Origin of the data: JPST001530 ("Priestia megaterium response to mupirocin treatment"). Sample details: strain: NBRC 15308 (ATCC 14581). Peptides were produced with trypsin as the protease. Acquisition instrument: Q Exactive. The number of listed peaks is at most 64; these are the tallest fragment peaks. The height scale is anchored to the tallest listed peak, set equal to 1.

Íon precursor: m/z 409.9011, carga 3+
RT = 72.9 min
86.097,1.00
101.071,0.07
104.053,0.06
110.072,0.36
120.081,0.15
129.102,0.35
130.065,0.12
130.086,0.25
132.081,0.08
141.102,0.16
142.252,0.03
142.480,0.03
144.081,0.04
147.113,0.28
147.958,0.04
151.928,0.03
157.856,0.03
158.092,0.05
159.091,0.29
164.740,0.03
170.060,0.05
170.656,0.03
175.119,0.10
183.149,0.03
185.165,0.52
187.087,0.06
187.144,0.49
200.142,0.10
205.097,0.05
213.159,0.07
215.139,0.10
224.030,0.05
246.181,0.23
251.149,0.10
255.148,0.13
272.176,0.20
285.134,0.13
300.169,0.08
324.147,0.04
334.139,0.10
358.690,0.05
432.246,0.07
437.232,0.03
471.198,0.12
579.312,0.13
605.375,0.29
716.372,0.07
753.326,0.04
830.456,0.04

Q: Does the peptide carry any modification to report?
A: No, none.

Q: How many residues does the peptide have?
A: 10 residues.

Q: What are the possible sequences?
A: VLWLHFGEVK, probability 99%

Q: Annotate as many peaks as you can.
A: 86.097 is Imm-L/I | 110.072 is Imm-H | 120.081 is Imm-F | 129.102 is y1-H2O | 130.086 is y1-NH3 | 147.113 is y1 | 159.091 is Imm-W | 185.165 is a2 | 205.097 is int(FG) | 213.159 is b2 | 246.181 is y2 | 251.149 is int(LH) | 272.176 is int(LW-CO) | 285.134 is int(HF) | 300.169 is int(LW) | 334.139 is int(FGE) | 358.690 is y6(2+) | 432.246 is y4 | 437.232 is int(WLH) | 471.198 is int(HFGE) | 579.312 is y5 | 716.372 is y6

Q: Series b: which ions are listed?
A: b2.

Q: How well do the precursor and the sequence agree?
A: From the calculated m/z, 409.9010, an error of +0.2 ppm follows.